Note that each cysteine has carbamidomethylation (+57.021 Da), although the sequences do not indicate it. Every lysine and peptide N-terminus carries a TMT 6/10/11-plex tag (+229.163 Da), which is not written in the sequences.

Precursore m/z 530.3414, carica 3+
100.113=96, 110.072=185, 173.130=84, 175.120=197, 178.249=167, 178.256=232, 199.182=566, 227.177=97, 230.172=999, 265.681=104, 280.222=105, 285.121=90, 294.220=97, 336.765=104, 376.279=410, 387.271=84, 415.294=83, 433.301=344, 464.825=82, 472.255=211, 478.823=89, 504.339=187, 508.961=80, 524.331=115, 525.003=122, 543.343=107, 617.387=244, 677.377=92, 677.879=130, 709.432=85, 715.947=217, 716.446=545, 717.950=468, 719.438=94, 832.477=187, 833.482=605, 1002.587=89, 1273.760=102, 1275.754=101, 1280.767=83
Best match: KIQQQ(deam)AGK
Conf.: good, 85%
Runners-up: KIQ(deam)QQAGK, speculative, 5%; KIQQ(deam)QAGK, speculative, 5%
Modified residues: deamidation on Q5
Molecular formula: C62[13C]12H128N15[15N]3O19
Calculated monoisotopic mass: 1587.9917 Da
Share of listed intensity explained: 30%
Protein: CoA-substrate-specific enzyme activase (Dhaf_3911, B8FSD8)
Residues: 195-202
Taxon: Desulfitobacterium hafniense
Precursor neutral mass: 1588.002 Da
Fragment ions for the leading candidate:
230.172	intact tag
376.279	y1
433.301	y2
504.339	y3
543.343	b5^2+
294.220	b1^2+
478.823	b4^2+
1002.587	y7
415.294	y2-H2O

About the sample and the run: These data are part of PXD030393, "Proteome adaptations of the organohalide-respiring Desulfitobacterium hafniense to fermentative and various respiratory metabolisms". Sample: Desulfitobacterium hafniense DCB-2. Conditions of this sample: strain: DCB-2; material: cells; extract: OFF-Gel peptide fraction; fraction: 11. Peptides were produced with trypsin as the protease. For these measurements the instrument was Orbitrap Fusion Lumos and fragmentation was done by HCD.